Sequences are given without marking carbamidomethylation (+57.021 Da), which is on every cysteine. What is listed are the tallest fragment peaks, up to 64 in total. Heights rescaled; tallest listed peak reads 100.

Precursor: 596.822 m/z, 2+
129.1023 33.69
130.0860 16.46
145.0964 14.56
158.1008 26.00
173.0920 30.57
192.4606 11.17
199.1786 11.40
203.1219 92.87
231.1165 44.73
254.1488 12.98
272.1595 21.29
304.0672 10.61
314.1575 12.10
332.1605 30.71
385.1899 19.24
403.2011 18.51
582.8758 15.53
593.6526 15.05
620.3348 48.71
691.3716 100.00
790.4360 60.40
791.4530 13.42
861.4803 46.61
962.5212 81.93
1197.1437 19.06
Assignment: MVTAVASALSSR, probability 90%
Chemical formula: C49H89N15O17S
Calculated mass: 1191.6282 Da
Explained intensity: 79%
Measured neutral mass: 1191.629 Da
Matched peaks:
m/z 620.3348: y6
m/z 691.3716: y7
m/z 790.4360: y8
m/z 861.4803: y9
m/z 962.5212: y10
m/z 231.1165: b2
m/z 332.1605: b3
m/z 403.2011: b4
m/z 314.1575: b3-H2O
m/z 385.1899: b4-H2O
m/z 203.1219: a2
m/z 145.0964: internal-TA-CO
m/z 173.0920: internal-TA
m/z 254.1488: internal-VTA-H2O
m/z 272.1595: internal-VTA

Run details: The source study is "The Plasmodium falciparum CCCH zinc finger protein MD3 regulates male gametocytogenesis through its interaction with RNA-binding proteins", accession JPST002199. BioID proximity labelling in gametocytes, streptavidin enrichment of biotinylated proteins, then LC-MS/MS proteomics. Recorded for this sample: organism: Plasmodium falciparum. Proteins were digested with trypsin. Dissociation method: HCD.